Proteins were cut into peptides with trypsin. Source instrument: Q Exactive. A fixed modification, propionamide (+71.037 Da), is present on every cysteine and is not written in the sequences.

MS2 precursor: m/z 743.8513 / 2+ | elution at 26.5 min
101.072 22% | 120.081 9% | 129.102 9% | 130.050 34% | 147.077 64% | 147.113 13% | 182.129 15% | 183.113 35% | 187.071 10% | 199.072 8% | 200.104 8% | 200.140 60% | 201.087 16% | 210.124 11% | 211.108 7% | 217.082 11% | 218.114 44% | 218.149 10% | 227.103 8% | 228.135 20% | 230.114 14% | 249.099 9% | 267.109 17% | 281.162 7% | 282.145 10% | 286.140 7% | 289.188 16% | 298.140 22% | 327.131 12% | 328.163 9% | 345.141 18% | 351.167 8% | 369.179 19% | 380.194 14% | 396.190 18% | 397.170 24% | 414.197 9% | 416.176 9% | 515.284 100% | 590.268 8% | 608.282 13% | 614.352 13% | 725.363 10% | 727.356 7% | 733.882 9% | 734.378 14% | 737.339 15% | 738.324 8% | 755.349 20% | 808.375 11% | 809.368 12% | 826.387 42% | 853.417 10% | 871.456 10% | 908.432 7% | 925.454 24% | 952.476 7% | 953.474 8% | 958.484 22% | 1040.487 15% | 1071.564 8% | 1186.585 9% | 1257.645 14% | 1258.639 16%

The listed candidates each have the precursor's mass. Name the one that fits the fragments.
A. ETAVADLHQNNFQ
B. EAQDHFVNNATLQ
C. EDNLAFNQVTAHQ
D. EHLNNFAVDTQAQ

Answer: D
Number of matched b and y ions: 1 for A, 2 for B, 1 for C and 9 for D.

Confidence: 0.99
Peaks accounted for:
147.077: y1
218.114: y2
267.109: b2
380.194: b3
608.282: b5
755.349: b6
826.387: b7
925.454: b8
1040.487: b9
130.050: y1-NH3
200.104: y2-H2O
201.087: y2-NH3
328.163: y3-H2O
249.099: b2-H2O
590.268: b5-H2O
737.339: b6-H2O
738.324: b6-NH3
808.375: b7-H2O
908.432: b8-NH3
727.356: a6
286.140: internal-AVD
327.131: internal-DTQ-H2O
345.141: internal-DTQ
416.176: internal-DTQA
101.072: imm(Q)
120.081: imm(F)